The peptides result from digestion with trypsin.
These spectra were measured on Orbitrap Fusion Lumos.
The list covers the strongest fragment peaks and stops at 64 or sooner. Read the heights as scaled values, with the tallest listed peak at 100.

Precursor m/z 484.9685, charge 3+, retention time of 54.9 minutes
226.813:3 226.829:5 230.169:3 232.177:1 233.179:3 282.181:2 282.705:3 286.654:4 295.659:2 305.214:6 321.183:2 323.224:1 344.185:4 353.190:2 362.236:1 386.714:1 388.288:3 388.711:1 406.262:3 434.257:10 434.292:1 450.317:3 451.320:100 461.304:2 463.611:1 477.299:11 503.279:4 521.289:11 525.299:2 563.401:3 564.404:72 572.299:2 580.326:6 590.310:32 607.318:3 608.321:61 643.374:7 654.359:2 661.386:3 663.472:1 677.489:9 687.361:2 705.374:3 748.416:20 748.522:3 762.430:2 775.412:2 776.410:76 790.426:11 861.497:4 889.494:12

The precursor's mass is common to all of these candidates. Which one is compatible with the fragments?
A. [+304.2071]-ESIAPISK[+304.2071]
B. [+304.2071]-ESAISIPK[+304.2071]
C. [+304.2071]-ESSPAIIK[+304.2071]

Answer: C

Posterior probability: 0.99
Peaks accounted for:
451.320 y1
564.404 y2
282.705 y2++
677.489 y3
748.522 y4
434.257 b1
521.289 b2
608.321 b3
705.374 b4
776.410 b5
889.494 b6
434.292 y1-NH3
503.279 b2-H2O
590.310 b3-H2O
687.361 b4-H2O
406.262 a1
580.326 a3
748.416 a5
861.497 a6
282.181 int(PAI)
305.214 cleaved tag